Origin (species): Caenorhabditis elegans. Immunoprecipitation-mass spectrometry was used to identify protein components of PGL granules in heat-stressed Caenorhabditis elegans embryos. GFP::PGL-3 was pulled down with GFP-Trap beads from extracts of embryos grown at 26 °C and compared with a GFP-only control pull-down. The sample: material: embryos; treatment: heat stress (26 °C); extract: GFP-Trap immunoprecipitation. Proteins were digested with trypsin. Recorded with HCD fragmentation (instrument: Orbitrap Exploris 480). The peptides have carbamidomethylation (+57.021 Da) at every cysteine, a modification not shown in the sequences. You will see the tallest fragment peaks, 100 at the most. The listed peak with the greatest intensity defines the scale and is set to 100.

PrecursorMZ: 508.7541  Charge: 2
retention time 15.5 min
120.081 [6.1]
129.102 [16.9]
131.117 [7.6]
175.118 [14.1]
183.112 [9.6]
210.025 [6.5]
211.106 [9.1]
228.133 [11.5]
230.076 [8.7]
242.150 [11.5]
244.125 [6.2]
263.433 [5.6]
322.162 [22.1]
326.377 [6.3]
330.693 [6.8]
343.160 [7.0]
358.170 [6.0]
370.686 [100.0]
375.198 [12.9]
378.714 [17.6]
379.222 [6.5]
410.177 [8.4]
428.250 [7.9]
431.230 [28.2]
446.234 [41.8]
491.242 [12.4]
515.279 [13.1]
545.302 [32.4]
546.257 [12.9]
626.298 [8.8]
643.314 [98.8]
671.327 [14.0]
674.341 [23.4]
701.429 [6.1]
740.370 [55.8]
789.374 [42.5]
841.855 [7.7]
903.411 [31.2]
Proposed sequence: LNDEVAAER
Match confidence: 99%
Other contenders: none in contention
Modifications: none | Theoretical neutral mass: 1015.4934 Da | Explained intensity: 33% | Backbone bonds with an ion: 7 of 8 | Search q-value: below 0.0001 | Taxon: Caenorhabditis elegans | Neutral mass: 1015.494 Da
Annotation: y1 (175.118); y3 (375.198); y4 (446.234); y5 (545.302); y6 (674.341); y7 (789.374); y8 (903.411); b2 (228.133); b3 (343.160); y3-NH3 (358.170); b2-NH3 (211.106); internal-VAA (242.150)